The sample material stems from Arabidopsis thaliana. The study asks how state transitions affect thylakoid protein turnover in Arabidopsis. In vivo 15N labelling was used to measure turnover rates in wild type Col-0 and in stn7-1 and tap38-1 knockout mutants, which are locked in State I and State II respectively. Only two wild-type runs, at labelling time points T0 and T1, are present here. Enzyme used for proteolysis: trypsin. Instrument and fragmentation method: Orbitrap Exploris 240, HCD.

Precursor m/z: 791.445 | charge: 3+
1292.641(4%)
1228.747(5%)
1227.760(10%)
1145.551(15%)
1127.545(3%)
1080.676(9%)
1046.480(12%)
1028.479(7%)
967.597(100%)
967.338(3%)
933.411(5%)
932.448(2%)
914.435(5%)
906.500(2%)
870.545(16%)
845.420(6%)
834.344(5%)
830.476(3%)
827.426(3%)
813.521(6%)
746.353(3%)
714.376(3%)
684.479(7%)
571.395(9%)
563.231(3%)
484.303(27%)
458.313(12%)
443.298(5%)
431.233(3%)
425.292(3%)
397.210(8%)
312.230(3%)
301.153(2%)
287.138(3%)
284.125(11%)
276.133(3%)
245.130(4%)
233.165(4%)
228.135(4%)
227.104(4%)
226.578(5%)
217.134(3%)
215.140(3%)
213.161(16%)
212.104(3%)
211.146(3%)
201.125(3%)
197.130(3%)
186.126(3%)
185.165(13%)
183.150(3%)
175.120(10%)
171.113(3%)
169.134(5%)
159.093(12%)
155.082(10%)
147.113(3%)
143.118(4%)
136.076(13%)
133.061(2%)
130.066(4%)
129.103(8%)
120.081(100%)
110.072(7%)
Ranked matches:
1) VLVSEEGMSNVFLPGELIGLLR (0.99)
Explained intensity: 76%
Matched peaks: 120.081 = imm(F), 143.118 = internal IG-CO, 155.082 = internal PG, 171.113 = internal IG, 175.120 = y1, 183.150 = internal LP-CO, 185.165 = a2, 211.146 = internal LP, 213.161 = b2, 284.125 = internal PGE, 301.153 = internal SNV, 312.230 = b3, 397.210 = internal LPGE, 458.313 = y4, 484.303 = y9^2, 571.395 = y5, 684.479 = y6, 714.376 = b7, 813.521 = y7, 845.420 = b8, 870.545 = y8, 914.435 = b9-H2O, 932.448 = b9, 967.597 = y9, 1028.479 = b10-H2O, 1046.480 = b10, 1080.676 = y10, 1127.545 = b11-H2O, 1145.551 = b11, 1227.760 = y11, 1292.641 = b12